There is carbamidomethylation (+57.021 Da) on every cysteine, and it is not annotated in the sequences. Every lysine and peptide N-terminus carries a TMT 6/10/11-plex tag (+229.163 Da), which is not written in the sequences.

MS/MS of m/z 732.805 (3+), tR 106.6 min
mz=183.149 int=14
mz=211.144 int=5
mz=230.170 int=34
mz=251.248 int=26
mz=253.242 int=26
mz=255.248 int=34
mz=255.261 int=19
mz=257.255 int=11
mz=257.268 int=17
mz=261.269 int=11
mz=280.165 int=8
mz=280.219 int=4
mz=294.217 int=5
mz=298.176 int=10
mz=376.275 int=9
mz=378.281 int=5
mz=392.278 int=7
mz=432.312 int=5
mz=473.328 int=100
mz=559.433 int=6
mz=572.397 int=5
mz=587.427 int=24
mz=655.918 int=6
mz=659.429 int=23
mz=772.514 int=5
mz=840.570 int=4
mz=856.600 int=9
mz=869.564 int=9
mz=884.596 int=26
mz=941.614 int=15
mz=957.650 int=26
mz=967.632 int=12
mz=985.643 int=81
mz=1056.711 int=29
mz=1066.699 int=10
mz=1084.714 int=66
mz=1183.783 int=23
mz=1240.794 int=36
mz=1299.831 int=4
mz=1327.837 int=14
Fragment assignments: 183.15 (int PI-CO); 211.14 (int PI); 230.17 (intact tag); 280.17 (int PVT-H2O); 294.22 (b1++); 298.18 (int PVT); 376.28 (y1); 392.28 (b3++); 473.33 (y2); 559.43 (a1); 572.40 (y3); 587.43 (b1); 659.43 (y4); 772.51 (y5); 856.60 (a4); 869.56 (y6); 884.60 (b4); 957.65 (a5); 967.63 (b5-H2O); 985.64 (b5); 1056.71 (a6); 1066.70 (b6-H2O); 1084.71 (b6); 1183.78 (b7); 1240.79 (b8); 1299.83 (a9); 1327.84 (b9)
Putative IDs: {"KPVTTVVGSPISVPK": 0.99}
Modified residues: only the fixed ones; Calculated mass: 2195.3862 Da; Bonds covered: 13 of 14; From protein: Acyltransferase (A0A3Q2EGN0); Protein's organism: Cyprinodon variegatus; Precursor neutral mass: 2195.393 Da; Order not fixed by the main ion series: P2-V3

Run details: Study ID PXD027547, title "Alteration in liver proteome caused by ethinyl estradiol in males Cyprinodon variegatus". Species of origin: Cyprinodon variegatus. Sample details: run type: fraction series; material: liver; sex: male; TMT mix: 5 ethinyl estradiol 100 ng/L pools and 5 solvent control (DMSO) pools; time: 7 days exposure. Enzyme: trypsin. The instrument was LTQ Orbitrap Elite.